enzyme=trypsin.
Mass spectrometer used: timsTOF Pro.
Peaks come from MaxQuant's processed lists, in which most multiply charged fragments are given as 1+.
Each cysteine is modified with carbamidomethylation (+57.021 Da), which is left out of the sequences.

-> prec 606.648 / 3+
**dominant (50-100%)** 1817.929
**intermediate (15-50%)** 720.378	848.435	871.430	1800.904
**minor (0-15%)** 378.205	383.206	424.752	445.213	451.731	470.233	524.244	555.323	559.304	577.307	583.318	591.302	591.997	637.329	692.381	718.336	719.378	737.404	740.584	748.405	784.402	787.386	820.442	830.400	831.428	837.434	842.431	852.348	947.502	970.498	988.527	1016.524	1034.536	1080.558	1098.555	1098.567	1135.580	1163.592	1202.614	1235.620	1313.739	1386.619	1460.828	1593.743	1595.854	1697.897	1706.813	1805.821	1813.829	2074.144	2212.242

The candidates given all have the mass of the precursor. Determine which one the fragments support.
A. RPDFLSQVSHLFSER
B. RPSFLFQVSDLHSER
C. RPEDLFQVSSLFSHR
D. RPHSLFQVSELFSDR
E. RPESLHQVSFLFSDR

RPESLHQVSFLFSDR, labeled E. The b and y ion matches total 1 for A, 2 for B, 2 for C, 4 for D and 15 for E.

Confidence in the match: firm, 99%
What each peak is:
1817.929	precursor
720.378	b6
871.430	y7
848.435	b7
583.318	b5
637.329	y5
970.498	y8
1034.536	b9
784.402	y6
524.244	y4
947.502	b8
1016.524	b9-H2O
555.323	a5
820.442	a7
1098.555	y9
1163.592	b10-H2O
1235.620	y10
1080.558	y9-H2O
591.302	b10++
692.381	a6
383.206	b3
470.233	b4